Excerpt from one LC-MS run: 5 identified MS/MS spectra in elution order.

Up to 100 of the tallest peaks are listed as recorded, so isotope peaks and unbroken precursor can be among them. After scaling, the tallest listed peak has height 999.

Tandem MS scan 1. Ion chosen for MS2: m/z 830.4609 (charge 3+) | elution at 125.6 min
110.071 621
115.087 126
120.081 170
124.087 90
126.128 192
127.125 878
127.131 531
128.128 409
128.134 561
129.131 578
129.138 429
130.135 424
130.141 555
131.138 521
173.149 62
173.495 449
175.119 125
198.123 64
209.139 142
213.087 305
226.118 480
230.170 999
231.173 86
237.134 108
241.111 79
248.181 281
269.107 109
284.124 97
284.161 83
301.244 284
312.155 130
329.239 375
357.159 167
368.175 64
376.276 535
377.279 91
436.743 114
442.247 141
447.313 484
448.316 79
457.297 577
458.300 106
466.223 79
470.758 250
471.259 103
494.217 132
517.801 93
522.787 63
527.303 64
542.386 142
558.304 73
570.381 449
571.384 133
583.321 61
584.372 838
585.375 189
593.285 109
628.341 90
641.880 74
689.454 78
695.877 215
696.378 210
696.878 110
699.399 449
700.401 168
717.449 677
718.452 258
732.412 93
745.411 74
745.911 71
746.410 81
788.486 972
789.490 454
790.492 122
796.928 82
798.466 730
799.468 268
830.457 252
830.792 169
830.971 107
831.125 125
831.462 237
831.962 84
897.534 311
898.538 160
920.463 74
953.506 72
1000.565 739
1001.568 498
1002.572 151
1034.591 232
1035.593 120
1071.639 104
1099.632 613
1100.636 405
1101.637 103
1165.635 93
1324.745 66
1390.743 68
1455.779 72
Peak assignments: 376.276 -> y(1), 447.313 -> y(2), 584.372 -> y(3), 699.399 -> y(4), 798.466 -> y(5), 897.534 -> y(6), 1034.591 -> y(7), 517.801 -> y(7)²⁺, 1165.635 -> y(8), 583.321 -> y(8)²⁺, 1390.743 -> y(10), 695.877 -> y(10)²⁺, 745.411 -> y(11)²⁺, 329.239 -> b(1), 457.297 -> b(2), 570.381 -> b(3), 717.449 -> b(4), 788.486 -> b(5), 1000.565 -> b(7), 1099.632 -> b(8), 1324.745 -> b(10), 1455.779 -> b(11), 796.928 -> b(12)²⁺, 953.506 -> b(15)²⁺, 301.244 -> a(1), 542.386 -> a(3), 689.454 -> a(4), 1071.639 -> a(8), 830.457 -> p³⁺, 198.123 -> int PQ-CO, 209.139 -> int HV-CO, 213.087 -> int PD, 226.118 -> int PQ, 237.134 -> int HV, 241.111 -> int MH-CO, 269.107 -> int MH, 284.124 -> int APD, 312.155 -> int PDV, 357.159 -> int PQM, 368.175 -> int MHV, 494.217 -> int PQMH, 593.285 -> int PQMHV, 110.071 -> Imm-H, 120.081 -> Imm-F, 230.170 -> intact tag, 126.128 -> reporter, 127.125 -> reporter, 127.131 -> reporter, 128.128 -> reporter, 128.134 -> reporter, 129.131 -> reporter, 129.138 -> reporter, 130.135 -> reporter, 130.141 -> reporter, 131.138 -> reporter, 231.173 -> intact tag isotope, 377.279 -> y(1) isotope, 448.316 -> y(2) isotope, 458.300 -> b(2) isotope, 571.384 -> b(3) isotope, 585.375 -> y(3) isotope, 696.378 -> y(10)²⁺ isotope, 696.878 -> y(10)²⁺ 2nd isotope, 700.401 -> y(4) isotope, 718.452 -> b(4) isotope, 745.911 -> y(11)²⁺ isotope, 746.410 -> y(11)²⁺ 2nd isotope, 789.490 -> b(5) isotope, 790.492 -> b(5) 2nd isotope, 799.468 -> y(5) isotope, 830.792 -> p³⁺ isotope, 831.125 -> p³⁺ 2nd isotope, 831.462 -> p³⁺ 3rd isotope, 898.538 -> y(6) isotope, 1001.568 -> b(7) isotope, 1002.572 -> b(7) 2nd isotope, 1035.593 -> y(7) isotope, 1100.636 -> b(8) isotope, 1101.637 -> b(8) 2nd isotope
Leading candidate: [+229.1629]-VQIFAPDVPQMHVVDHAK[+229.1629] [very strong, 99%]
Calculated monoisotopic mass: 2488.3666 Da

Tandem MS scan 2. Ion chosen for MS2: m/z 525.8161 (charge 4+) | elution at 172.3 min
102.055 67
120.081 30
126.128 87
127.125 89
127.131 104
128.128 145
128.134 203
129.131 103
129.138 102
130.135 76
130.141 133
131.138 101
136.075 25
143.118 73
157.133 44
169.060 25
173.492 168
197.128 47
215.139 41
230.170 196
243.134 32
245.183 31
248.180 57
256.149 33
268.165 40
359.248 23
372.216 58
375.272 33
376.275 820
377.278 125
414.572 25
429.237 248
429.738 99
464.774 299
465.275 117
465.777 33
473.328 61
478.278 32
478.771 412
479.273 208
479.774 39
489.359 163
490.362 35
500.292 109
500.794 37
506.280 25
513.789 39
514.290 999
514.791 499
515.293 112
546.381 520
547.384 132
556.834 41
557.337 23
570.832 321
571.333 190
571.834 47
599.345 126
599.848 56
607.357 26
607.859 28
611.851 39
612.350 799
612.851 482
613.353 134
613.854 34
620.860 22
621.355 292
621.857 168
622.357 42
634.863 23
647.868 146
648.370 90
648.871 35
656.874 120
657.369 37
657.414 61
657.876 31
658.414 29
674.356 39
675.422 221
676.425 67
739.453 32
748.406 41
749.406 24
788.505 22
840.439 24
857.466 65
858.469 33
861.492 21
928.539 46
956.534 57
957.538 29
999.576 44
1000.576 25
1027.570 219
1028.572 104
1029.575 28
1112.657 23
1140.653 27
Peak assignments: 376.275 -> y(1), 489.359 -> y(2), 245.183 -> y(2)²⁺, 546.381 -> y(3), 675.422 -> y(4), 788.505 -> y(5), 372.216 -> b(4)²⁺, 857.466 -> b(5), 429.237 -> b(5)²⁺, 956.534 -> b(6), 478.771 -> b(6)²⁺, 1027.570 -> b(7), 514.290 -> b(7)²⁺, 1140.653 -> b(8), 570.832 -> b(8)²⁺, 621.355 -> b(9)²⁺, 656.874 -> b(10)²⁺, 359.248 -> y(1)-NH3, 657.414 -> y(4)-H2O, 840.439 -> b(5)-NH3, 612.350 -> b(9)-H2O²⁺, 647.868 -> b(10)-H2O²⁺, 928.539 -> a(6), 999.576 -> a(7), 1112.657 -> a(8), 197.128 -> int IT-H2O, 215.139 -> int IT, 243.134 -> int LE, 102.055 -> Imm-E, 230.170 -> intact tag, 126.128 -> reporter, 127.125 -> reporter, 127.131 -> reporter, 128.128 -> reporter, 128.134 -> reporter, 129.131 -> reporter, 129.138 -> reporter, 130.135 -> reporter, 130.141 -> reporter, 131.138 -> reporter, 377.278 -> y(1) isotope, 429.738 -> b(5)²⁺ isotope, 479.273 -> b(6)²⁺ isotope, 479.774 -> b(6)²⁺ 2nd isotope, 490.362 -> y(2) isotope, 514.791 -> b(7)²⁺ isotope, 515.293 -> b(7)²⁺ 2nd isotope, 547.384 -> y(3) isotope, 571.333 -> b(8)²⁺ isotope, 571.834 -> b(8)²⁺ 2nd isotope, 612.851 -> b(9)-H2O²⁺ isotope, 613.353 -> b(9)-H2O²⁺ 2nd isotope, 613.854 -> b(9)-H2O²⁺ 3rd isotope, 621.857 -> b(9)²⁺ isotope, 622.357 -> b(9)²⁺ 2nd isotope, 648.370 -> b(10)-H2O²⁺ isotope, 648.871 -> b(10)-H2O²⁺ 2nd isotope, 657.369 -> b(10)²⁺ isotope, 657.876 -> b(10)²⁺ 2nd isotope, 658.414 -> y(4)-H2O isotope, 676.425 -> y(4) isotope, 858.469 -> b(5) isotope, 957.538 -> b(6) isotope, 1000.576 -> a(7) isotope, 1028.572 -> b(7) isotope, 1029.575 -> b(7) 2nd isotope
Leading candidate: [+229.1629]-REVENVAITALEGLK[+229.1629] [very strong, 99%]
Calculated monoisotopic mass: 2099.2356 Da

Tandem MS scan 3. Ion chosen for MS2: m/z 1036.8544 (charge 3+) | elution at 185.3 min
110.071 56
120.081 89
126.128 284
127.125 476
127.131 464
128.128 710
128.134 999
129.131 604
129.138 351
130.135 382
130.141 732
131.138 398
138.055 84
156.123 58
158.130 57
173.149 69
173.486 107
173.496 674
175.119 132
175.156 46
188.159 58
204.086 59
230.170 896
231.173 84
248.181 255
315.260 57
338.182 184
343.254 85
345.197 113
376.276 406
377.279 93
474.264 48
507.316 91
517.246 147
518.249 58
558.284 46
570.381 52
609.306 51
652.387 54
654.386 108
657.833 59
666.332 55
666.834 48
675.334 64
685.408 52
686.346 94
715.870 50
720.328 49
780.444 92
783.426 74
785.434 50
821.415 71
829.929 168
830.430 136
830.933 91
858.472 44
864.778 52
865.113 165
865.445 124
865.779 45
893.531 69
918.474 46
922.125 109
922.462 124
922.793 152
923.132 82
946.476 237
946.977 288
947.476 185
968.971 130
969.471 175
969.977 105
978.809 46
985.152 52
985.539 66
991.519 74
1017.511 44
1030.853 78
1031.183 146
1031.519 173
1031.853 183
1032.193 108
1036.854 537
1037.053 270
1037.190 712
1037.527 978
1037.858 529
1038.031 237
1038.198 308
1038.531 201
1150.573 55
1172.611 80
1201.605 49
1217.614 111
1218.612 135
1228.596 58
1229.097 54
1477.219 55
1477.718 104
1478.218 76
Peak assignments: 376.276 -> y(1), 507.316 -> y(2), 654.386 -> y(3), 783.426 -> y(4), 1172.611 -> y(7), 946.476 -> y(13)²⁺, 864.778 -> y(17)³⁺, 922.125 -> y(19)³⁺, 345.197 -> b(1), 517.246 -> b(3), 1217.614 -> b(7), 609.306 -> b(7)²⁺, 715.870 -> b(9)²⁺, 829.929 -> b(11)²⁺, 968.971 -> b(13)²⁺, 821.415 -> b(11)-NH3²⁺, 1030.853 -> p-H2O³⁺, 1036.854 -> p³⁺, 120.081 -> Imm-F, 230.170 -> intact tag, 126.128 -> reporter, 127.125 -> reporter, 127.131 -> reporter, 128.128 -> reporter, 128.134 -> reporter, 129.131 -> reporter, 129.138 -> reporter, 130.135 -> reporter, 130.141 -> reporter, 131.138 -> reporter, 231.173 -> intact tag isotope, 377.279 -> y(1) isotope, 518.249 -> b(3) isotope, 830.430 -> b(11)²⁺ isotope, 830.933 -> b(11)²⁺ 2nd isotope, 922.462 -> y(19)³⁺ isotope, 922.793 -> y(19)³⁺ 2nd isotope, 923.132 -> y(19)³⁺ 3rd isotope, 946.977 -> y(13)²⁺ isotope, 947.476 -> y(13)²⁺ 2nd isotope, 969.471 -> b(13)²⁺ isotope, 969.977 -> b(13)²⁺ 2nd isotope, 1031.183 -> p-H2O³⁺ isotope, 1031.519 -> p-H2O³⁺ 2nd isotope, 1031.853 -> p-H2O³⁺ 3rd isotope, 1037.190 -> p³⁺ isotope, 1037.527 -> p³⁺ 2nd isotope, 1037.858 -> p³⁺ 3rd isotope, 1218.612 -> b(7) isotope
Leading candidate: [+229.1629]-DGDK[+229.1629]NNDGRIDYDEFLEFMK[+229.1629] [very strong, 99%]
Calculated monoisotopic mass: 3107.5479 Da | Taxon: Sus scrofa

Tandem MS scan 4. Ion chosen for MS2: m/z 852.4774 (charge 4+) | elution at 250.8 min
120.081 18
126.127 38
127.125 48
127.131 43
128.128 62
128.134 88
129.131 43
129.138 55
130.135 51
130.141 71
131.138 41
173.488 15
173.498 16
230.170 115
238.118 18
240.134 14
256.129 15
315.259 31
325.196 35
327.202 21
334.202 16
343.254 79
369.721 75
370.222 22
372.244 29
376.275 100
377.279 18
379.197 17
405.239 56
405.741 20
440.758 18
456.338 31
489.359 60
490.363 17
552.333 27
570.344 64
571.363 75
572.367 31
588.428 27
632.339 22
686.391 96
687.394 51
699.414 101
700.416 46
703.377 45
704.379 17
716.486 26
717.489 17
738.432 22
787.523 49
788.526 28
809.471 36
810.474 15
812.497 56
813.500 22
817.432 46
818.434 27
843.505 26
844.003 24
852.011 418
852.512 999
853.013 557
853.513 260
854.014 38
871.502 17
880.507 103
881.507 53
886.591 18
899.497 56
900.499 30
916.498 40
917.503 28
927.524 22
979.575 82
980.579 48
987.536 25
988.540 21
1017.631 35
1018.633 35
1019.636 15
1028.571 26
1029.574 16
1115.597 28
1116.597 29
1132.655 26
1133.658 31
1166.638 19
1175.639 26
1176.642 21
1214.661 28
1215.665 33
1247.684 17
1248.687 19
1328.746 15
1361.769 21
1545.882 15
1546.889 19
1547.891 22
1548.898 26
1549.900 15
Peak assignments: 699.414 -> y(6), 812.497 -> y(7), 927.524 -> y(8), 1028.571 -> y(9), 1175.639 -> y(10), 1214.661 -> y(24)²⁺, 372.244 -> b(2), 570.344 -> b(4), 738.432 -> b(6), 809.471 -> b(7), 880.507 -> b(8), 979.575 -> b(9), 552.333 -> b(4)-H2O, 852.512 -> a(8), 238.118 -> int PTG-H2O, 240.134 -> int PAA, 256.129 -> int PTG, 379.197 -> int PPPS, 120.081 -> Imm-F, 230.170 -> intact tag, 126.127 -> reporter, 127.125 -> reporter, 127.131 -> reporter, 128.128 -> reporter, 128.134 -> reporter, 129.131 -> reporter, 129.138 -> reporter, 130.135 -> reporter, 130.141 -> reporter, 131.138 -> reporter, 700.416 -> y(6) isotope, 810.474 -> b(7) isotope, 813.500 -> y(7) isotope, 853.513 -> a(8) isotope, 881.507 -> b(8) isotope, 980.579 -> b(9) isotope, 1029.574 -> y(9) isotope, 1176.642 -> y(10) isotope
Leading candidate: [+229.1629]-AAPTPAAAVPPPSPGVAPVPTGVFTDIPISNIR [very strong, 99%]
Calculated monoisotopic mass: 3405.8863 Da
Likely co-fragmented peptide: [+229.1629]-LIDDMVAQVLK[+229.1629], 2+, precursor 852.01. Ions: 376.275 -> y(1), 456.338 -> b(2), 489.359 -> y(2), 571.363 -> b(3), 588.428 -> y(3), 686.391 -> b(4), 716.486 -> y(4), 787.523 -> y(5), 817.432 -> b(5), 886.591 -> y(6), 916.498 -> b(6), 987.536 -> b(7), 1017.631 -> y(7), 1115.597 -> b(8), 1132.655 -> y(8), 1247.684 -> y(9)

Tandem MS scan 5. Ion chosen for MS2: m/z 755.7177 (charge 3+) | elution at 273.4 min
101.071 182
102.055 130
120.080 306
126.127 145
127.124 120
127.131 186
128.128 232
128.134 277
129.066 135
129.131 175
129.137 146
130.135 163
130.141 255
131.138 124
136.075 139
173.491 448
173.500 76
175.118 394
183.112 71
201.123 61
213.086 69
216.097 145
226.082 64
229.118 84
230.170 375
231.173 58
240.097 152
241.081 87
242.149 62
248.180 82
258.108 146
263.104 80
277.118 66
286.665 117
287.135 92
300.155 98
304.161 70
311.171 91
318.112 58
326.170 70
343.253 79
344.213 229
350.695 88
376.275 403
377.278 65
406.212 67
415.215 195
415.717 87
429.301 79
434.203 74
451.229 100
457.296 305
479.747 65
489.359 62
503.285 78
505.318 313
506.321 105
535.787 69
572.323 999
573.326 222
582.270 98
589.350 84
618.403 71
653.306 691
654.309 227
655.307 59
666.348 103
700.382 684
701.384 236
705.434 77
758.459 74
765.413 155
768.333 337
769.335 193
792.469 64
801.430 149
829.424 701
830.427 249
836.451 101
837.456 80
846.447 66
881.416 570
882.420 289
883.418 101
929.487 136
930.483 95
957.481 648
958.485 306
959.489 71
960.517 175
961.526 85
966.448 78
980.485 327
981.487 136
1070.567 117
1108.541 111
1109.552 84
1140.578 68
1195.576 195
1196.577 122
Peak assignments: 175.118 -> y(1), 304.161 -> y(2), 451.229 -> y(3), 582.270 -> y(4), 653.306 -> y(5), 768.333 -> y(6), 881.416 -> y(7), 980.485 -> y(8), 1108.541 -> y(9), 1195.576 -> y(10), 344.213 -> b(1), 457.296 -> b(2), 572.323 -> b(3), 700.382 -> b(4), 829.424 -> b(5), 957.481 -> b(6), 1070.567 -> b(7), 287.135 -> y(2)-NH3, 434.203 -> y(3)-NH3, 1140.578 -> b(8)-NH3, 429.301 -> a(2), 801.430 -> a(5), 929.487 -> a(6), 183.112 -> int LS-H2O, 201.123 -> int LS, 216.097 -> int SQ, 229.118 -> int LD, 240.097 -> int QE-H2O, 242.149 -> int QL, 258.108 -> int QE, 277.118 -> int FE, 300.155 -> int LDA, 318.112 -> int DAM, 101.071 -> Imm-Q, 102.055 -> Imm-E, 120.080 -> Imm-F, 230.170 -> intact tag, 126.127 -> reporter, 127.124 -> reporter, 127.131 -> reporter, 128.128 -> reporter, 128.134 -> reporter, 129.131 -> reporter, 129.137 -> reporter, 130.135 -> reporter, 130.141 -> reporter, 131.138 -> reporter, 231.173 -> intact tag isotope, 573.326 -> b(3) isotope, 654.309 -> y(5) isotope, 655.307 -> y(5) 2nd isotope, 701.384 -> b(4) isotope, 769.335 -> y(6) isotope, 830.427 -> b(5) isotope, 882.420 -> y(7) isotope, 883.418 -> y(7) 2nd isotope, 930.483 -> a(6) isotope, 958.485 -> b(6) isotope, 959.489 -> b(6) 2nd isotope, 981.487 -> y(8) isotope, 1109.552 -> y(9) isotope, 1196.577 -> y(10) isotope
Leading candidate: [+229.1629]-NLDQEQLSQVLDAMFER [very strong, 99%]
Calculated monoisotopic mass: 2264.1310 Da

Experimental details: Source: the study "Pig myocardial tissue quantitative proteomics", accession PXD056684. Taxon: Sus scrofa domesticus. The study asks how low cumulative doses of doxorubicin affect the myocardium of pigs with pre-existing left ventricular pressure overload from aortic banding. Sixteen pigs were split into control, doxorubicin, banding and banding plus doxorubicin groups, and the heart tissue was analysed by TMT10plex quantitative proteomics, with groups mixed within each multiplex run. Conditions of this sample: strain: Large White; material: myocardial tissue. Enzyme: trypsin. These are HCD spectra acquired on Orbitrap Fusion.